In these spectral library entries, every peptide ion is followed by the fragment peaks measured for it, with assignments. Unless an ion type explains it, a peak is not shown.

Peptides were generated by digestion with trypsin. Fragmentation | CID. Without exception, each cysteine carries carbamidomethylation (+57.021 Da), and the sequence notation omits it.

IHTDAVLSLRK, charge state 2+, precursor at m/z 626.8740
86.096; 204 <immonium L/I>,
223.159; 75 <a2>,
251.149; 999 <b2>,
503.329; 178 <y4>,
545.300; 81 <b10-17^2>,
616.415; 114 <y5>,
617.865; 518 <p-18^2>,
786.518; 226 <y7>,
884.513; 105 <y8-17>,
901.541; 122 <y8>,
1002.594; 583 <y9>
Assignment confidence: 99%